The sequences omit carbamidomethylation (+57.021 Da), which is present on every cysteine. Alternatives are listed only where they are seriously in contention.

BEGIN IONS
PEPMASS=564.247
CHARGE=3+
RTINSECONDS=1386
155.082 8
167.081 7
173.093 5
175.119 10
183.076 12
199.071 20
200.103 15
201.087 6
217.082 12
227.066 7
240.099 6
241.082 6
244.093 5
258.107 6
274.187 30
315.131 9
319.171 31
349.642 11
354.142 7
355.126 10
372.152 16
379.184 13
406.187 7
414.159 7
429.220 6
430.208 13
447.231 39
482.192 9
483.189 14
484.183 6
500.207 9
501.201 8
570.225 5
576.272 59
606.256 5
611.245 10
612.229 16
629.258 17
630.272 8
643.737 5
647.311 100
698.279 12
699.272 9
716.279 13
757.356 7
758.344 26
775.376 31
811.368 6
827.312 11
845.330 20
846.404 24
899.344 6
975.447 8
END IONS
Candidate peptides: {"QDQQESEAQAEQGSR": "99%"}
Mods: none
Monoisotopic mass: 1689.7190 Da
Cleavages seen: 12 of 14
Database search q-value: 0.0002
Precursor neutral mass: 1689.719 Da
Fragment assignments: [(173.093, "internal EA-CO"), (175.119, "y1"), (183.076, "internal EA-H2O"), (199.071, "internal ES-H2O"), (200.103, "internal AQ"), (201.087, "internal EA"), (217.082, "internal ES"), (227.066, "b2-NH3"), (240.099, "internal QE-H2O"), (244.093, "b2"), (258.107, "internal QE"), (315.131, "internal EQG"), (319.171, "y3"), (354.142, "b3-H2O"), (355.126, "b3-NH3"), (372.152, "b3"), (379.184, "y7-H2O²⁺"), (429.220, "y4-H2O"), (430.208, "y4-NH3"), (447.231, "y4"), (482.192, "b4-H2O"), (483.189, "b4-NH3"), (500.207, "b4"), (576.272, "y5"), (611.245, "b5-H2O"), (612.229, "b5-NH3"), (629.258, "b5"), (647.311, "y6"), (698.279, "b6-H2O"), (716.279, "b6"), (757.356, "y7-H2O"), (758.344, "y7-NH3"), (775.376, "y7"), (827.312, "b7-H2O"), (845.330, "b7"), (846.404, "y8"), (899.344, "b8-NH3"), (975.447, "y9")]

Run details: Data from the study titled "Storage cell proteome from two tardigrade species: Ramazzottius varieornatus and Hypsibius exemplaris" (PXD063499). Organisms in this study: Ramazzottius varieornatus and Hypsibius exemplaris. The sample: material: storage cells; treatment: starved 48 h. Cleaved with trypsin. Spectra were acquired by HCD fragmentation; the instrument was Orbitrap Exploris 480.